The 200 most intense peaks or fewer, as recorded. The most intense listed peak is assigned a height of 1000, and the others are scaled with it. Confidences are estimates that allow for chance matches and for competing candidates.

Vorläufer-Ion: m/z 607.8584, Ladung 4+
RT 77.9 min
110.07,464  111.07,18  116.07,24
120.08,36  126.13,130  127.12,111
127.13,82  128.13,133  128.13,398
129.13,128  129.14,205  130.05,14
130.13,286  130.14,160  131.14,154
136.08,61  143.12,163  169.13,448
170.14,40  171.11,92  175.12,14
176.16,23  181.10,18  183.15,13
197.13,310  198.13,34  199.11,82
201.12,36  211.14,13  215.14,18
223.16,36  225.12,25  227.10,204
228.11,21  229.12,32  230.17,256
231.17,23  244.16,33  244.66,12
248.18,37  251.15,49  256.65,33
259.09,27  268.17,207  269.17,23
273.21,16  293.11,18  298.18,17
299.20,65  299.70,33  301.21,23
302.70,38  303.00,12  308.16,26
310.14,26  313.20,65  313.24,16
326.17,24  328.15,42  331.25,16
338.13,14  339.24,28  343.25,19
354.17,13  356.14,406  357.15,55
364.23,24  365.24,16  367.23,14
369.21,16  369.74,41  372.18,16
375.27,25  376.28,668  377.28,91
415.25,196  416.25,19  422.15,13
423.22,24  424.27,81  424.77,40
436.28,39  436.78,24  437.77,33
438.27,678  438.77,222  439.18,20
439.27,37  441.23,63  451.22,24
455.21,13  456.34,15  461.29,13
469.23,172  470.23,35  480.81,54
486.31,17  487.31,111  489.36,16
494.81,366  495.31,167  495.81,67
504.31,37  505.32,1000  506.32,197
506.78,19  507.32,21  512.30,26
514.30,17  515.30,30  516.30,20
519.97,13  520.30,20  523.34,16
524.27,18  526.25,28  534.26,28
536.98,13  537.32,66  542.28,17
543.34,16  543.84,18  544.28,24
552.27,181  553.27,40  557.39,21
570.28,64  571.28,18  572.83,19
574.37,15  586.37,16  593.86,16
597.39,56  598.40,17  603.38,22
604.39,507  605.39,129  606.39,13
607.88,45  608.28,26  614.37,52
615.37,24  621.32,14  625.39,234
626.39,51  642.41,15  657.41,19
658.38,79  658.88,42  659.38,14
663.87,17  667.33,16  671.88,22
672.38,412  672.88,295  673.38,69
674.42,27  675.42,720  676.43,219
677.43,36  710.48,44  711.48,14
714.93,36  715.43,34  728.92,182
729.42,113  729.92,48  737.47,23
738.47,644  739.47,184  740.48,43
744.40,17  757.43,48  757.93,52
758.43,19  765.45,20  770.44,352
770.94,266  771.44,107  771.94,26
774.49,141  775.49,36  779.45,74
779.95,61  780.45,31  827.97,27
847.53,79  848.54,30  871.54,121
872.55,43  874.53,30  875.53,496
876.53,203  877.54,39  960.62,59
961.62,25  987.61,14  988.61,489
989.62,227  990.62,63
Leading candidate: [TMT6plex]-ANPILHIPEELTPVAVEK[TMT6plex], probability 0.99
Modified residues: a TMT 6/10/11-plex tag on the N-terminus and a TMT 6/10/11-plex tag on K18
Monoisotopic mass: 2427.4143 Da
Share of listed intensity explained: 87%
Ion assignments:
505.32: y2
675.42: y4
438.27: b6 2+
376.28: y1
738.47: b5
604.39: y3
875.53: b6
988.61: b7
110.07: imm. H
169.13: internal PV-CO
672.38: b10 2+
356.14: internal PEE
128.13: reporter ion
494.81: b7 2+
770.44: b12-H2O 2+
197.13: internal PV
672.88: b10 2+ 13C
130.13: reporter ion
770.94: b12-H2O 2+ 13C
230.17: intact tag
625.39: b4
989.62: b7 13C
438.77: b6 2+ 13C
676.43: y4 13C
268.17: internal PVA
129.14: reporter ion
227.10: internal PE
876.53: b6 13C
506.32: y2 13C
415.25: b2
739.47: b5 13C
728.92: b11 2+
469.23: internal IPEE
495.31: b7 2+ 13C
143.12: internal VA-CO
130.14: reporter ion
131.14: reporter ion
774.49: y5
128.13: reporter ion
126.13: reporter ion
605.39: y3 13C
129.13: reporter ion
871.54: y6
729.42: b11 2+ 13C
487.31: y2-H2O
127.12: reporter ion
771.44: b12-H2O 2+ 13C2
171.11: internal VA
377.28: y1 13C
127.13: reporter ion
199.11: internal TP
847.53: a6
779.45: b12 2+
673.38: b10 2+ 13C2
495.81: b7 2+ 13C2
570.28: internal PEELT
441.23: internal ELTP
990.62: b7 13C2
779.95: b12 2+ 13C
960.62: a7
597.39: a4
357.15: internal PEE 13C
626.39: b4 13C
251.15: internal LH
729.92: b11 2+ 13C2
710.48: a5
872.55: y6 13C
740.48: b5 13C2
170.14: internal PV-CO 13C
436.28: y6 2+
877.54: b6 13C2
302.70: y3 2+
439.27: b6 2+ 13C2
775.49: y5 13C
223.16: internal LH-CO
677.43: y4 13C2
201.12: internal VE-CO
470.23: internal IPEE 13C
198.13: internal PV 13C
244.16: y2-H2O 2+
229.12: internal VE
780.45: b12 2+ 13C2
848.54: a6 13C
259.09: internal EE
827.97: b13 2+
771.94: b12-H2O 2+ 13C3
512.30: b3
961.62: a7 13C
364.23: internal ILH
436.78: y6 2+ 13C
269.17: internal PVA 13C
231.17: intact tag 13C
301.21: b1
507.32: y2 13C2
228.11: internal PE 13C
416.25: b2 13C
657.41: y4-H2O
181.10: internal TP-H2O
215.14: internal LT
571.28: internal PEELT 13C
543.84: b8 2+ 13C
111.07: imm. H 13C
298.18: internal TPV
598.40: a4 13C
586.37: y3-H2O
667.33: internal PEELTP
369.21: internal TPVA
543.34: b8 2+
372.18: internal EEL
273.21: a1
574.37: internal PILHI
367.23: internal PVAV
338.13: internal PEE-H2O
711.48: a5 13C
211.14: internal PI
606.39: y3 13C2
183.15: internal PI-CO
461.29: internal PILH
354.17: internal EEL-H2O
244.66: y2-H2O 2+ 13C

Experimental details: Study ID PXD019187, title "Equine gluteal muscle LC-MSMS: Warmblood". The biological source of the sample is Equus caballus. The study asks which molecular changes drive myofibrillar myopathy (MFM) in Warmblood horses. Gluteus medius biopsies from 5 MFM and 4 control Warmblood horses were profiled by TMT10 quantitative proteomics alongside a separate mRNA-seq dataset. Proteins were subjected to digestion with trypsin. The data come from Q Exactive HF.